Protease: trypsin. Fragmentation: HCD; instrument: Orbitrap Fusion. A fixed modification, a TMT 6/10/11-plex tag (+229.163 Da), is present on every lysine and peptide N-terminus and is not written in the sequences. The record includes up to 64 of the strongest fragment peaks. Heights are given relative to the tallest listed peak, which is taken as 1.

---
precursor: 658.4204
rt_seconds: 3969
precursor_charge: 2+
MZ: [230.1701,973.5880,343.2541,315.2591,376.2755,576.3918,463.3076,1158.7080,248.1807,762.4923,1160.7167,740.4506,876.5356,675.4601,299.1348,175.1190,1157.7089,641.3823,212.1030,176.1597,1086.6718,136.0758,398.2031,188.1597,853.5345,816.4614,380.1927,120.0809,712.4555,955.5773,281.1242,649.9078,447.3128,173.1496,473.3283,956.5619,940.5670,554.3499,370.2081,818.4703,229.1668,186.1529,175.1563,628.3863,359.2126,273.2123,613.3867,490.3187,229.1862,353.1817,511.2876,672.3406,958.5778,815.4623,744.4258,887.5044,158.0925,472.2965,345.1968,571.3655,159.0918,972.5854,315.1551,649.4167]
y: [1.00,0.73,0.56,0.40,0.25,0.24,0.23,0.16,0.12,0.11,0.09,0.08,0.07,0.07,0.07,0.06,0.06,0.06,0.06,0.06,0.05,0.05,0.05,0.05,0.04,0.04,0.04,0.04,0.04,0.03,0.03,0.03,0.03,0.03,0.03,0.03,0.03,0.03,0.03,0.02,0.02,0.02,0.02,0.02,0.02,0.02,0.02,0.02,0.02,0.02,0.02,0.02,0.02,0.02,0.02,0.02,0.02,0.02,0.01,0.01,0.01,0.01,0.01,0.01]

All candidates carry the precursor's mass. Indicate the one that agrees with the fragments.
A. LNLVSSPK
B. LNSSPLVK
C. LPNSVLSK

It's C: LPNSVLSK. Matched ions (b and y): 5 for A, 4 for B and 13 for C.

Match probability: 99%
Peaks accounted for:
- 230.17: intact tag
- 973.59: y7
- 343.25: b1
- 315.26: a1
- 376.28: y1
- 576.39: y3
- 463.31: y2
- 762.49: y5
- 740.45: b5
- 876.54: y6
- 675.46: y4
- 299.13: internal PNS
- 641.38: b4
- 212.10: internal PN
- 398.20: internal PNSV
- 853.53: b6
- 712.46: a5
- 955.58: y7-H2O
- 281.12: internal PNS-H2O
- 649.91: precursor-NH3++
- 956.56: y7-NH3
- 940.57: b7
- 554.35: b3
- 613.39: a4
- 511.29: internal PNSVL
- 649.42: precursor-H2O++